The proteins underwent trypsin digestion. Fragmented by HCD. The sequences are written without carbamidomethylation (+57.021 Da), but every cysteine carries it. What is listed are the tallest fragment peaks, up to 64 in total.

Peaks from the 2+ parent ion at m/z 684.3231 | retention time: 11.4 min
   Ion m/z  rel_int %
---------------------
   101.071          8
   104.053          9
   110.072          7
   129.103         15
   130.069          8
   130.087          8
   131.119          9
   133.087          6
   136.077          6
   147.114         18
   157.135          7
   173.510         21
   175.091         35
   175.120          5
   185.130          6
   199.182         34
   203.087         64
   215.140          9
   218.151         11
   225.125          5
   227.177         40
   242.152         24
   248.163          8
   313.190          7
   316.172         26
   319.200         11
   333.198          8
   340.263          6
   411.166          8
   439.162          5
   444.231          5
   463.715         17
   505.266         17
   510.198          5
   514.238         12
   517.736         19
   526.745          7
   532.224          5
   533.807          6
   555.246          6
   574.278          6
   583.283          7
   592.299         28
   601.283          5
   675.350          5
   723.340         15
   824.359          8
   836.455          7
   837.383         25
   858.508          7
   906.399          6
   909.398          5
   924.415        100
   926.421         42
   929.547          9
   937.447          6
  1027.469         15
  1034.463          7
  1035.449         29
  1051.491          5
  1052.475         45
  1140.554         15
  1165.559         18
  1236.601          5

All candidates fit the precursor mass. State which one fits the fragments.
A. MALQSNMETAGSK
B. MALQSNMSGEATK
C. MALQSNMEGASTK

Option B: MALQSNMSGEATK. For the b and y ions, the match counts are 13 for A, 16 for B and 14 for C.

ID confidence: very high
Annotation: 101.071 Q immonium | 104.053 M immonium | 129.103 y1-H2O | 130.087 y1-NH3 | 147.114 y1 | 157.135 internal AL-CO | 175.091 a2 | 185.130 internal AL | 203.087 b2 | 242.152 internal LQ | 248.163 y2 | 313.190 internal ALQ | 316.172 b3 | 319.200 y3 | 444.231 b4 | 505.266 y5 | 514.238 b5-NH3 | 517.736 y10-H2O^2 | 526.745 y10^2 | 583.283 y11^2 | 592.299 y6 | 723.340 y7 | 837.383 y8 | 906.399 y9-H2O | 924.415 y9 | 1034.463 y10-H2O | 1035.449 y10-NH3 | 1052.475 y10 | 1165.559 y11 | 1236.601 y12